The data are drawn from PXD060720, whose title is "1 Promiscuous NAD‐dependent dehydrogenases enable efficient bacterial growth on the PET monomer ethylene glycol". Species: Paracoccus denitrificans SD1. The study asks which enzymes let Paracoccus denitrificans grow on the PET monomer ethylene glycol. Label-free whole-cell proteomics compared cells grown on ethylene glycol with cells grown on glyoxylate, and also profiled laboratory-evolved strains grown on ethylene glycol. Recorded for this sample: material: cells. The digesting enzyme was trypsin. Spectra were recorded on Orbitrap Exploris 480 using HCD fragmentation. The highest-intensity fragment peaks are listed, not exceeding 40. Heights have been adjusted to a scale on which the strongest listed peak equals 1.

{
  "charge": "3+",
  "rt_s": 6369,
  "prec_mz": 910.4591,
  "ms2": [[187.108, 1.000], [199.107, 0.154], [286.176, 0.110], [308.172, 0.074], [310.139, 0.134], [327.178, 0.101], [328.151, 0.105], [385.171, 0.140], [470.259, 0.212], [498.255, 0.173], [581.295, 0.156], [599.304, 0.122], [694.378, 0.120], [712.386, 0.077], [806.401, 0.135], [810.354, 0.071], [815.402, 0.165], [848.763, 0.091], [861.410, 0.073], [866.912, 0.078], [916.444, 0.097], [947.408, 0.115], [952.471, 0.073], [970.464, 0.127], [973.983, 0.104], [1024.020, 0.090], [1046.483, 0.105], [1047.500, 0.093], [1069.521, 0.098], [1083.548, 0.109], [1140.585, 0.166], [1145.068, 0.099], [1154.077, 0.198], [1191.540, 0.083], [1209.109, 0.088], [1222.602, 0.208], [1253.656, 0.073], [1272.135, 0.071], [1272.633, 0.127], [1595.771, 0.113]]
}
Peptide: PTEGLTIEEIGLMLGGAHGMEVAHVPA
Estimated confidence: 99%
Other candidates: nothing close
Molecular formula: C119H193N31O38S2; Error: -0.3 ppm; Intensity explained: 71%; Bonds covered: 14 of 26; Protein: Nucleoside ABC transporter ATP-binding protein (Pden_1763, A1B2W6); Location: 478-504
Explained peaks: y2 at 187.108; y3 at 286.176; y10 at 1047.500; b2 at 199.107; b3 at 328.151; b4 at 385.171; b5 at 498.255; b6 at 599.304; b7 at 712.386; b9 at 970.464; b10 at 1083.548; b11 at 1140.585; b12 at 1253.656; b23^2 at 1154.077; b24^2 at 1222.602; b25^2 at 1272.135; b3-18 at 310.139; b6-18 at 581.295; b7-18 at 694.378; b9-18 at 952.471; b23-18^2 at 1145.068; a5 at 470.259; internal VAH at 308.172; b25^2 13C at 1272.633